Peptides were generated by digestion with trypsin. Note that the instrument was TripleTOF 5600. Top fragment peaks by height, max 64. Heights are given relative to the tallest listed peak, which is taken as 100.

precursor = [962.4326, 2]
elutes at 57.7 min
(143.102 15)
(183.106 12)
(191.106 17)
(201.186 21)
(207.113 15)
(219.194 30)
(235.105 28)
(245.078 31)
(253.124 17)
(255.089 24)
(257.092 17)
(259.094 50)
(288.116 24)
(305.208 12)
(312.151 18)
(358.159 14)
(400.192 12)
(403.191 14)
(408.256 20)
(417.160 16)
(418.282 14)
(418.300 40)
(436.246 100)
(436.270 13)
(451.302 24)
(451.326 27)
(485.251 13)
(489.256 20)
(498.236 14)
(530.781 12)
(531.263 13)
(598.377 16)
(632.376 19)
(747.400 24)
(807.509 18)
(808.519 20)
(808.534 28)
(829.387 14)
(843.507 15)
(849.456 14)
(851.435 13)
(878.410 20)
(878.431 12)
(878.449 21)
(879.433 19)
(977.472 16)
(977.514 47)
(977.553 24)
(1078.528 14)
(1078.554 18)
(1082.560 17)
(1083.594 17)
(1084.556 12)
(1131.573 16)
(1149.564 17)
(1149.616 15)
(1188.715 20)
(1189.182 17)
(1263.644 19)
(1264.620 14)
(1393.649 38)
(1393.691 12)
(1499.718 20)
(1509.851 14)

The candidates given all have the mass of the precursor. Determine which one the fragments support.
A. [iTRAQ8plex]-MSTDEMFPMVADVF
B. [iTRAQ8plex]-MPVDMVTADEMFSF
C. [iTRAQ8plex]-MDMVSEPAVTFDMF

B, [iTRAQ8plex]-MPVDMVTADEMFSF. Matched b and y fragment ions: 1 for A, 10 for B and 2 for C.

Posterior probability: 99%
Peak labels: {"436.246": "b(1)", "977.514": "b(6)", "1393.649": "b(10)", "235.105": "y(2)-H2O", "747.400": "b(4)", "878.449": "b(5)", "408.256": "a(1)", "632.376": "b(3)", "1078.554": "b(7)", "417.160": "int TADE", "1131.573": "b(8)-H2O", "1149.616": "b(8)", "1264.620": "b(9)", "400.192": "y(3)"}